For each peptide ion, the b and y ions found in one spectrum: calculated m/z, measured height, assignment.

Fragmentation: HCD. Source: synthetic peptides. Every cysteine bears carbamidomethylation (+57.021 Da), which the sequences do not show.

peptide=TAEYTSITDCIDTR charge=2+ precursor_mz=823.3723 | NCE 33
Mz 173.092 Int 100 b2 / Mz 175.119 Int 80 y1 / Mz 302.135 Int 57 b3 / Mz 465.198 Int 61 b4 / Mz 566.246 Int 20 b5 / Mz 766.362 Int 27 b7 / Mz 1181.547 Int 61 y10

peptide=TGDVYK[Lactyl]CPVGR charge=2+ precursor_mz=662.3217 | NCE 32
Mz 159.076 Int 16 b2 / Mz 175.119 Int 13 y1 / Mz 232.140 Int 30 y2 / Mz 274.103 Int 100 b3 / Mz 331.209 Int 3 y3 / Mz 373.172 Int 19 b4 / Mz 428.262 Int 55 y4 / Mz 525.774 Int 1 y8++ /
Mz 536.235 Int 8 b5 / Mz 588.292 Int 2 y5 / Mz 736.351 Int 5 b6 / Mz 951.472 Int 1 y7 / Mz 1050.540 Int 1 y8 / Mz 1149.525 Int 1 b10 / Mz 1222.589 Int 5 y10

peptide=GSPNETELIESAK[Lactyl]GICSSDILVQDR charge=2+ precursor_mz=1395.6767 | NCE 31
Mz 175.119 Int 60 y1 / Mz 290.146 Int 31 y2 / Mz 418.204 Int 100 y3 / Mz 517.273 Int 71 y4 / Mz 630.357 Int 42 y5 / Mz 743.357 Int 9 b14++ / Mz 743.441 Int 17 y6 / Mz 828.373 Int 31 b8 /
Mz 879.914 Int 3 b16++ / Mz 941.457 Int 42 b9 / Mz 945.500 Int 34 y8 / Mz 1070.500 Int 59 b10 / Mz 1081.002 Int 38 b20++ / Mz 1153.581 Int 9 y20++ / Mz 1362.668 Int 13 y12 / Mz 1598.791 Int 13 b15

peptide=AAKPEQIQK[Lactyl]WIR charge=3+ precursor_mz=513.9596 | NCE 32
Mz 143.081 Int 21 b2 / Mz 175.119 Int 63 y1 / Mz 237.645 Int 1 y3++ / Mz 249.140 Int 1 b5++ / Mz 271.176 Int 9 b3 / Mz 288.203 Int 41 y2 / Mz 313.169 Int 18 b6++ / Mz 337.703 Int 6 y4++ /
Mz 368.229 Int 1 b4 / Mz 369.711 Int 5 b7++ / Mz 401.732 Int 2 y5++ / Mz 474.282 Int 77 y3 / Mz 497.272 Int 15 b5 / Mz 522.303 Int 1 y7++ / Mz 533.798 Int 3 b9++ / Mz 625.330 Int 73 b6 /
Mz 626.838 Int 5 b10++ / Mz 635.351 Int 9 y9++ / Mz 674.398 Int 100 y4 / Mz 683.380 Int 6 b11++ / Mz 699.399 Int 10 y10++ / Mz 734.917 Int 2 y11++ / Mz 738.414 Int 17 b7 / Mz 802.457 Int 71 y5 /
Mz 866.473 Int 11 b8 / Mz 915.541 Int 17 y6 / Mz 1043.600 Int 5 y7 / Mz 1066.589 Int 1 b9 / Mz 1172.642 Int 1 y8 / Mz 1252.668 Int 1 b10 / Mz 1269.695 Int 1 y9

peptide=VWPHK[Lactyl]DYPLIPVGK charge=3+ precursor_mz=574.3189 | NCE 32
Mz 147.113 Int 15 y1 / Mz 200.631 Int 3 y4++ / Mz 204.134 Int 40 y2 / Mz 286.155 Int 29 b2 / Mz 303.203 Int 9 y3 / Mz 362.242 Int 11 y7++ / Mz 400.255 Int 100 y4 / Mz 418.208 Int 3 b6++ /
Mz 443.773 Int 1 y8++ / Mz 499.740 Int 1 b7++ / Mz 513.340 Int 16 y5 / Mz 520.267 Int 1 b4 / Mz 626.424 Int 8 y6 / Mz 669.874 Int 7 y11++ / Mz 718.401 Int 26 y12++ / Mz 720.383 Int 2 b5 /
Mz 723.476 Int 21 y7 / Mz 811.440 Int 2 y13++ / Mz 835.410 Int 6 b6 / Mz 886.540 Int 3 y8 / Mz 998.473 Int 12 b7 / Mz 1001.567 Int 5 y9 / Mz 1201.683 Int 9 y10 / Mz 1208.610 Int 3 b9 /
Mz 1321.694 Int 1 b10

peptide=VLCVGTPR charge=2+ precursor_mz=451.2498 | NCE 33
Mz 175.119 Int 36 y1 / Mz 213.160 Int 15 b2 / Mz 272.172 Int 12 y2 / Mz 345.174 Int 3 y6++ / Mz 373.190 Int 9 b3 / Mz 373.219 Int 3 y3 / Mz 401.716 Int 1 y7++ / Mz 430.241 Int 55 y4 /
Mz 529.309 Int 46 y5 / Mz 689.340 Int 100 y6 / Mz 802.424 Int 14 y7

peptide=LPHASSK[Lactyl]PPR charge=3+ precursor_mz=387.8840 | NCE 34
Mz 175.119 Int 100 y1 / Mz 185.116 Int 14 y3++ / Mz 211.144 Int 4 b2 / Mz 272.172 Int 31 y2 / Mz 348.203 Int 13 b3 / Mz 369.224 Int 86 y3 / Mz 419.240 Int 7 b4 / Mz 476.254 Int 7 y8++ /
Mz 506.272 Int 5 b5 / Mz 569.341 Int 4 y4 / Mz 656.373 Int 6 y5 / Mz 743.405 Int 12 y6 / Mz 814.442 Int 18 y7 / Mz 951.501 Int 3 y8

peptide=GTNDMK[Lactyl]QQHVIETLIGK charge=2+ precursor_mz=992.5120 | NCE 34
Mz 147.113 Int 36 y1 / Mz 204.134 Int 100 y2 / Mz 317.218 Int 44 y3 / Mz 388.146 Int 19 b4 / Mz 430.302 Int 16 y4 / Mz 531.350 Int 20 y5 / Mz 719.303 Int 14 b6 / Mz 975.420 Int 15 b8 /
Mz 1112.479 Int 17 b9 / Mz 1211.547 Int 28 b10

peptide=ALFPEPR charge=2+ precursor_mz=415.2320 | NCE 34
Mz 175.119 Int 27 y1 / Mz 185.128 Int 27 b2 / Mz 249.637 Int 39 y4++ / Mz 272.172 Int 100 y2 / Mz 323.171 Int 2 y5++ / Mz 401.214 Int 6 y3 / Mz 498.267 Int 92 y4 / Mz 645.336 Int 36 y5